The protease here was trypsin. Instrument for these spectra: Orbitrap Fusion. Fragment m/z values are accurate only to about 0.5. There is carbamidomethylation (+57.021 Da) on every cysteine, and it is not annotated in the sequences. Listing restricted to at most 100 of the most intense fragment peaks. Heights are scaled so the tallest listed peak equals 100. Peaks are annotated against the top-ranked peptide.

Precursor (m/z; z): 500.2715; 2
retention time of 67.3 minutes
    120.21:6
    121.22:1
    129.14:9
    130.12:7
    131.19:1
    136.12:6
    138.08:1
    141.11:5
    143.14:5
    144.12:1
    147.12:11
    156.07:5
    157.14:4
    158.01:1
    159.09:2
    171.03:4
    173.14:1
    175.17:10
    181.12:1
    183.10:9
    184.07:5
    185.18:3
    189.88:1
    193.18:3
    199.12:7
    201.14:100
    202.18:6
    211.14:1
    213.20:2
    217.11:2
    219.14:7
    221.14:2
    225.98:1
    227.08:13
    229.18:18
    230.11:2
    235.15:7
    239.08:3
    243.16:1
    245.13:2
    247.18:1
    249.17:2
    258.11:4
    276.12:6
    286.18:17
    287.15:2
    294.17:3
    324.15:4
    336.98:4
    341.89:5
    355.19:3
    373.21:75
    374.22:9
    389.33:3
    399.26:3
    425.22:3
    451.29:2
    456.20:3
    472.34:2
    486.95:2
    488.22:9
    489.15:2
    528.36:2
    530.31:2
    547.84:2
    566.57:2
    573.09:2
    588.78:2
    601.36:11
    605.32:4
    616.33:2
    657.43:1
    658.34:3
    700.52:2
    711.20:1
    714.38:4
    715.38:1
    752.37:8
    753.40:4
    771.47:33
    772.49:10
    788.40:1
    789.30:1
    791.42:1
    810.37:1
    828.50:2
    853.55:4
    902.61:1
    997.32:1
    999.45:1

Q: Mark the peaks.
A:
147.12 y(1) +K
276.12 y(2) +E
373.21 y(3) +P
488.22 y(4) +D
601.36 y(5) +L
714.38 y(6) +L
771.47 y(7) +G
229.18 b(2) +DL
286.18 b(3) +G
399.26 b(4) +L
853.55 b(8)
129.14 y(1)-H2O
355.19 y(3)-H2O
201.14 a(2)
374.22 y(3) M+1
489.15 y(4) M+1
715.38 y(6) M+1
772.49 y(7) M+1

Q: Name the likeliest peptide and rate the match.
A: DLGLLDPEK (almost certain)

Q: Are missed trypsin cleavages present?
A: None.

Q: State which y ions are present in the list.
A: y1, y2, y3, y4, y5, y6 and y7.

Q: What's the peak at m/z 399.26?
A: You are looking at b(4) at m/z 399.26, which corresponds to the first 4 residues (DLGL), charge 1+.